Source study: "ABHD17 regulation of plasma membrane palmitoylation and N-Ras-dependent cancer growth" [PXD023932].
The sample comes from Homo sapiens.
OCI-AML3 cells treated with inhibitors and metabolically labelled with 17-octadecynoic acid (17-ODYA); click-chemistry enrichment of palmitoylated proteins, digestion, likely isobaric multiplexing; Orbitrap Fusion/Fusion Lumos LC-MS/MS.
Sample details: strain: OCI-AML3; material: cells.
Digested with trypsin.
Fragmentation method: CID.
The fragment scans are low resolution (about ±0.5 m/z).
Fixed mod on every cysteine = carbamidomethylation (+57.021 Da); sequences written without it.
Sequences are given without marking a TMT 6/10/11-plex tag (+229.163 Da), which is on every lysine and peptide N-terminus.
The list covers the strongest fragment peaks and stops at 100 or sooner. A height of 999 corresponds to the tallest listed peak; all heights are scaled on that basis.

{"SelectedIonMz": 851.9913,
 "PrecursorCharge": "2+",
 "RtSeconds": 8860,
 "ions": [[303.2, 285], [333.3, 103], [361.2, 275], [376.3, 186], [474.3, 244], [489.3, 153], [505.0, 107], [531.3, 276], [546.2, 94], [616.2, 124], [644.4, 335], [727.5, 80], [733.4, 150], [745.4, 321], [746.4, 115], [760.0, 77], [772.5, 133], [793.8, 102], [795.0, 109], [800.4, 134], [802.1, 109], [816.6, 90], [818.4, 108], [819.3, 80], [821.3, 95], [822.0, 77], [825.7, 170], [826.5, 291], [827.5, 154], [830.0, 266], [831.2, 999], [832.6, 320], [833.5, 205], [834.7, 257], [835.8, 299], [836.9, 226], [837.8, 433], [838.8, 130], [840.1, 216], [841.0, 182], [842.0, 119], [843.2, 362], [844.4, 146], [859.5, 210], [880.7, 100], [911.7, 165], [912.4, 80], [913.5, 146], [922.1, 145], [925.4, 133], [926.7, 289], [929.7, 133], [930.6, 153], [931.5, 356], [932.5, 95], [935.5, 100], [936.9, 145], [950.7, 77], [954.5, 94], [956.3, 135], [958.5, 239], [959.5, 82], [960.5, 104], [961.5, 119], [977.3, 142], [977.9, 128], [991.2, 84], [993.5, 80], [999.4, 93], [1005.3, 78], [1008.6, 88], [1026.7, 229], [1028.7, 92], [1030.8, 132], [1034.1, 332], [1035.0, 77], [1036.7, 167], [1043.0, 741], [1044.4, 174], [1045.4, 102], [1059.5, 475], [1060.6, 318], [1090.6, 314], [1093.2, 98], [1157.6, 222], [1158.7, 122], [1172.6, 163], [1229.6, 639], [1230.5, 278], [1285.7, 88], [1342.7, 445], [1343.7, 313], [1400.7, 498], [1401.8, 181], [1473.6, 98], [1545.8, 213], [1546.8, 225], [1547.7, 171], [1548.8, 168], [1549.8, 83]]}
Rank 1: MLGLTVSLIQDAGR, probability 0.99
Calculated monoisotopic mass: 1701.9650 Da
Backbone bonds with an ion: 10 of 13
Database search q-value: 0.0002
Source protein: Peptidyl-tRNA hydrolase 2, mitochondrial (PTRH2, Q9Y3E5)
Residues: 135-148
Residues whose order the peaks leave open: A12-R14
Fragment annotation: 303.2 = y3; 361.2 = b1; 474.3 = b2; 531.3 = b3; 546.2 = y5; 644.4 = b4; 727.5 = b5-H2O; 745.4 = b5; 746.4 = b5 isotope; 772.5 = y7; 826.5 = b6-H2O; 827.5 = b6-H2O isotope; 843.2 = parent-H2O++; 859.5 = y8; 913.5 = b7-H2O; 931.5 = b7; 932.5 = b7 isotope; 958.5 = y9; 959.5 = y9 isotope; 1026.7 = b8-H2O; 1059.5 = y10; 1060.6 = y10 isotope; 1157.6 = b9; 1158.7 = b9 isotope; 1172.6 = y11; 1229.6 = y12; 1230.5 = y12 isotope; 1285.7 = b10; 1342.7 = y13; 1343.7 = y13 isotope; 1400.7 = b11; 1401.8 = b11 isotope